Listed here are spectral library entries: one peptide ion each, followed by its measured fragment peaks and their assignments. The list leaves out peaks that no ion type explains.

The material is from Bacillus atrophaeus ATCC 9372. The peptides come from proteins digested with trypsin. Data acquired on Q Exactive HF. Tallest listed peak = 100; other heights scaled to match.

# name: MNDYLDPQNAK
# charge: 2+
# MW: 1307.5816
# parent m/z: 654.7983
peak_mz | intensity % | annotation
104.053 | 33 | imm(M)
129.102 | 31 | y1-H2O
136.075 | 17 | imm(Y)
147.113 | 23 | y1
229.064 | 14 | b2-NH3
246.090 | 19 | b2
361.119 | 35 | b3
557.303 | 100 | y5
672.323 | 16 | y6
785.414 | 21 | y7
Estimated probability: 0.99

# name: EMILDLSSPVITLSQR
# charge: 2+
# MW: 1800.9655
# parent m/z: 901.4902
peak_mz | intensity % | annotation
175.119 | 11 | y1
185.092 | 7 | internal SP
187.143 | 6 | internal IT-CO
197.128 | 4 | internal PV
201.123 | 9 | internal LS
215.140 | 5 | internal IT
216.098 | 4 | internal SQ
229.118 | 9 | internal LD
233.095 | 22 | a2
243.080 | 6 | b2-H2O
245.131 | 4 | internal MI
261.090 | 56 | b2
303.177 | 5 | y2
342.203 | 29 | internal ILD
356.163 | 25 | b3-H2O
374.172 | 26 | b3
390.209 | 14 | y3
469.249 | 4 | b4-H2O
487.260 | 5 | b4
503.293 | 8 | y4
584.276 | 15 | b5-H2O
602.287 | 16 | b5
604.341 | 22 | y5
717.430 | 12 | y6
816.495 | 5 | y7
913.546 | 93 | y8
1000.579 | 60 | y9
1069.593 | 5 | y10-H2O
1087.610 | 100 | y10
1200.693 | 38 | y11
1315.718 | 56 | y12
1428.809 | 29 | y13
1541.877 | 5 | y14
Estimated probability: 0.99

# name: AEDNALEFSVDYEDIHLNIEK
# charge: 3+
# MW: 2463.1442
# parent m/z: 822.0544
peak_mz | intensity % | annotation
173.092 | 57 | a2
185.128 | 18 | internal AL
201.086 | 50 | b2
215.139 | 20 | internal LE-CO
230.077 | 33 | internal DN
243.133 | 38 | internal LE
245.076 | 15 | internal ED
258.143 | 19 | y2-H2O
276.155 | 18 | y2
299.171 | 15 | internal NAL
301.114 | 48 | internal DNA
316.113 | 24 | b3
389.238 | 17 | y3
412.145 | 17 | b4-H2O
413.127 | 27 | b4-NH3
414.197 | 16 | internal DNAL
430.158 | 20 | b4
484.165 | 37 | b5-NH3
501.193 | 51 | b5
503.282 | 40 | y4
616.369 | 39 | y5
637.318 | 20 | y10²⁺
694.837 | 22 | y11²⁺
744.372 | 23 | y12²⁺
753.428 | 57 | y6
787.888 | 43 | y13²⁺
861.420 | 40 | y14²⁺
866.511 | 33 | y7
917.441 | 16 | y15-NH3²⁺
925.947 | 21 | y15²⁺
981.535 | 48 | y8
1110.577 | 52 | y9
1273.646 | 56 | y10
1388.671 | 100 | y11
1487.750 | 24 | y12
1574.764 | 36 | y13
1721.818 | 16 | y14
1722.808 | 19 | y14 13C
Estimated probability: 0.99

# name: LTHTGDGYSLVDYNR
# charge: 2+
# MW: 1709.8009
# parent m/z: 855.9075
peak_mz | intensity % | annotation
175.119 | 15 | y1
211.119 | 12 | internal TH-CO
239.113 | 63 | internal TH
334.187 | 32 | b3-H2O
352.197 | 39 | b3
452.222 | 69 | y3
453.241 | 34 | b4
567.254 | 27 | y4
625.300 | 12 | b6
739.836 | 82 | y13-H2O²⁺
748.841 | 72 | y13²⁺
790.359 | 21 | y14-H2O²⁺
799.364 | 23 | y14²⁺
846.904 | 96 | precursor-H2O²⁺
866.438 | 39 | y7
1029.480 | 14 | y8
1086.520 | 67 | y9
1201.537 | 16 | y10
1241.547 | 23 | y11-NH3
1258.578 | 100 | y11
1359.613 | 100 | y12
Estimated probability: 0.99

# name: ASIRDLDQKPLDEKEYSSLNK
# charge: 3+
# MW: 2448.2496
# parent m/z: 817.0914
peak_mz | intensity % | annotation
183.149 | 4 | internal PL-CO
211.143 | 4 | internal PL
243.146 | 6 | y2-H2O
244.127 | 6 | y2-NH3
261.155 | 26 | y2
326.171 | 10 | internal PLD
374.238 | 6 | y3
428.262 | 5 | b4
461.274 | 7 | y4
543.291 | 8 | b5
548.304 | 8 | y5
562.805 | 10 | b10²⁺
583.308 | 7 | internal PLDEK
619.343 | 6 | b11²⁺
656.372 | 9 | b6
676.859 | 13 | b12²⁺
703.349 | 5 | y12-NH3²⁺
711.369 | 13 | y6
711.858 | 55 | y12²⁺
771.399 | 100 | b7
775.900 | 6 | y13²⁺
805.430 | 12 | b14²⁺
811.087 | 17 | precursor-H2O³⁺
811.420 | 32 | precursor-NH3³⁺
822.406 | 5 | y7-H2O
830.926 | 6 | y14-H2O²⁺
831.423 | 24 | y14-NH3²⁺
899.458 | 49 | b8
951.470 | 9 | b16²⁺
968.502 | 12 | y8
994.996 | 6 | b17²⁺
1027.552 | 61 | b9
1086.042 | 6 | b19-H2O²⁺
1095.059 | 11 | b19²⁺
1097.551 | 18 | y9
1152.081 | 10 | b20²⁺
1152.583 | 20 | b20²⁺ 13C
1212.571 | 16 | y10
1325.656 | 6 | y11
1352.701 | 8 | b12
1404.706 | 4 | y12-H2O
1405.715 | 6 | y12-H2O 13C
1422.707 | 39 | y12
Estimated probability: 0.99